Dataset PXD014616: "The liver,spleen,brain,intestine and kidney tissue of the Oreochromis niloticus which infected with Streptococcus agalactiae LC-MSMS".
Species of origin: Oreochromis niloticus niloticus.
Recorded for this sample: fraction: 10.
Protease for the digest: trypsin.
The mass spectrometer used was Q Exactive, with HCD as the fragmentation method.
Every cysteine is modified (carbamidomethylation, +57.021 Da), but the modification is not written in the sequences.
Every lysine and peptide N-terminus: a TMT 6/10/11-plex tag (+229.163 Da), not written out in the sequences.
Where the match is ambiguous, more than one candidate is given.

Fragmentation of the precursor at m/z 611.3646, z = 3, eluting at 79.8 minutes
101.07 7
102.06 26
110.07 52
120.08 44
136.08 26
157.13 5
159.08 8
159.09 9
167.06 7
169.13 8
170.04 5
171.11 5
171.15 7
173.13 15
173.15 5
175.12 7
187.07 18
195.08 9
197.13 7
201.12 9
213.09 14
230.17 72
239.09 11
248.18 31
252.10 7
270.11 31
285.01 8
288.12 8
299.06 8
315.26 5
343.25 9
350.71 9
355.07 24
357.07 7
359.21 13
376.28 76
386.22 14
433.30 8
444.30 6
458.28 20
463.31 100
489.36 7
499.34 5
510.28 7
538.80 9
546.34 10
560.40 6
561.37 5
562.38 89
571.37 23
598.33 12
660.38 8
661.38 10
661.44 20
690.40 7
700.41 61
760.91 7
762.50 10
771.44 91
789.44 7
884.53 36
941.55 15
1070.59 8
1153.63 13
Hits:
  EVLEALGETVVSK (prob. 99%)
PTMs: only the fixed ones
Elemental formula: C76[13C]8H144N16[15N]2O26
Theoretical neutral mass: 1831.0708 Da
Precursor mass error: +0.6 ppm
Intensity explained: 63%
Cleavages seen: 12 of 12
Taxon: Oreochromis niloticus
Precursor neutral mass: 1831.072 Da
Peak identities: 102.06 = Imm-E | 159.08 = int GE-28 | 171.11 = int LG | 173.13 = int TV-28 | 187.07 = int GE | 201.12 = int TV | 230.17 = tag ion | 270.11 = int GET-18 | 288.12 = int GET | 359.21 = b1 | 376.28 = y1 | 458.28 = b2 | 463.31 = y2 | 562.38 = y3 | 571.37 = b3 | 661.44 = y4 | 700.41 = b4 | 762.50 = y5 | 771.44 = b5 | 884.53 = b6 | 941.55 = b7 | 1070.59 = b8 | 1153.63 = b9-18